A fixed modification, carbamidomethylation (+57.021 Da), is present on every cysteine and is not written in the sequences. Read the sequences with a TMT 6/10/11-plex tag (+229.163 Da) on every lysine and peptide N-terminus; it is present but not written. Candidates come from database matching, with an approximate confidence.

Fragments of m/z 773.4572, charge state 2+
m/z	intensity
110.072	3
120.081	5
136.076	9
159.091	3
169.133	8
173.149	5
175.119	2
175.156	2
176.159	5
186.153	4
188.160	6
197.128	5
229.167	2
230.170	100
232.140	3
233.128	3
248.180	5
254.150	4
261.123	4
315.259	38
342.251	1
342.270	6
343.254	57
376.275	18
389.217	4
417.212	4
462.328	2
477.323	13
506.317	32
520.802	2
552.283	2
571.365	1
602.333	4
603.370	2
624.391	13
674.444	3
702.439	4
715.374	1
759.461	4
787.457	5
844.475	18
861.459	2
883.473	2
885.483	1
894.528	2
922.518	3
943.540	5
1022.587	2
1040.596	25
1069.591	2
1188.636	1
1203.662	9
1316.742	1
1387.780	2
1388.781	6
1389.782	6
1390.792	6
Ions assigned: 120.081 [immonium F] | 136.076 [immonium Y] | 169.133 [internal-PV-28] | 197.128 [internal-PV] | 230.170 [intact tag] | 233.128 [internal-YP-28] | 254.150 [internal-PVG] | 261.123 [internal-YP] | 315.259 [a(1)] | 343.254 [b(1)] | 376.275 [y(1)] | 417.212 [internal-YPVG] | 477.323 [y(2)] | 506.317 [b(2)] | 520.802 [y(7)^2+] | 602.333 [y(8)^2+] | 603.370 [b(3)] | 624.391 [y(3)] | 674.444 [a(4)] | 702.439 [b(4)] | 759.461 [b(5)] | 787.457 [y(4)] | 844.475 [y(5)] | 894.528 [a(6)] | 922.518 [b(6)] | 943.540 [y(6)] | 1022.587 [y(7)-18] | 1040.596 [y(7)] | 1069.591 [b(7)] | 1203.662 [y(8)]
Possible identities:
1. IYPVGYFTK | very strong, 99%
Formula: C71[13C]8H118N12[15N]2O17
Calculated mass: 1544.9008 Da
Explained intensity: 83%
Cleavages seen: 8 of 8
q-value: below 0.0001
Species: Mus musculus
Measured neutral mass: 1544.900 Da

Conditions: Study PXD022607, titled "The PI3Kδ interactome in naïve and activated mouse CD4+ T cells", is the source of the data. Material from Mus musculus was analysed. Recorded for this sample: material: CD4+ T cell blasts; extract: streptavidin affinity purification; mixed: p110δ-AviTag vs control pull-down, unstimulated vs TCR-stimulated. The protease used was trypsin. The fragmentation method was HCD, and the measurements were made on Q Exactive Plus.